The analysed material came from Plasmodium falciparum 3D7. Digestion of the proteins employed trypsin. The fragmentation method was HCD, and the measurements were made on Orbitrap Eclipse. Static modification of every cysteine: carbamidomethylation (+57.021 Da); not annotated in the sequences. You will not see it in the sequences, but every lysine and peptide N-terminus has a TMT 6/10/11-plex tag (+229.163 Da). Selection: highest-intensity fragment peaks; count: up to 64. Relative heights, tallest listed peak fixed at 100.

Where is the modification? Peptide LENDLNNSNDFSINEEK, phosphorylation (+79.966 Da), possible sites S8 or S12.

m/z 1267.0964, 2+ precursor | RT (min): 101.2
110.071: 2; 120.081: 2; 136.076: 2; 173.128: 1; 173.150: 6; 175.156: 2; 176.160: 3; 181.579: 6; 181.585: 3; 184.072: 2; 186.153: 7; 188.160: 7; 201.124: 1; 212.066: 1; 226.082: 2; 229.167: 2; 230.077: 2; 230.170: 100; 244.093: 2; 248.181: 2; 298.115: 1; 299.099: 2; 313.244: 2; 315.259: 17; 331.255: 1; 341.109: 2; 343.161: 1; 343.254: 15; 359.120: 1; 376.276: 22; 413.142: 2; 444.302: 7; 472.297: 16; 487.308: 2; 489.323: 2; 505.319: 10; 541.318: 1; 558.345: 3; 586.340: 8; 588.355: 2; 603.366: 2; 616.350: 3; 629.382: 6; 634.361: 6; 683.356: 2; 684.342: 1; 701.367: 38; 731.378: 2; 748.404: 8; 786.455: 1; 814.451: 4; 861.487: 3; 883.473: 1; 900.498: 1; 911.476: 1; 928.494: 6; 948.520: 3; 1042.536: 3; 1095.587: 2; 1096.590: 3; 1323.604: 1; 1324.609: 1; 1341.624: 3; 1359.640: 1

What is seen for y6 at 948.520 and y7 at 1095.587 fits S8 and does not fit S12. S8 carries the modification: LENDLNNS(ph)NDFSINEEK.

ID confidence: 99%
Annotated peaks: 230.17 is cleaved tag | 701.37 is b4 | 376.28 is y1 | 315.26 is a1 | 472.30 is b2 | 343.25 is b1 | 505.32 is y2 | 748.40 is y4 | 586.34 is b3 | 444.30 is a2 | 634.36 is y3 | 928.49 is b6 | 814.45 is b5 | 616.35 is y3-H2O | 1096.59 is y7 iso1 | 1042.54 is b7 | 558.35 is a3 | 948.52 is y6 | 861.49 is y5 | 1095.59 is y7 | 683.36 is b4-H2O | 487.31 is y2-H2O | 230.08 is ND internal | 226.08 is EN-H2O internal | 120.08 is imm(F) | 244.09 is EN internal | 341.11 is END-H2O internal | 731.38 is y4-NH3 | 900.50 is a6 | 786.46 is a5 | 684.34 is b4-NH3 | 911.48 is b6-NH3 | 201.12 is SI internal | 343.16 is NDL internal | 173.13 is SI-CO internal | 359.12 is END internal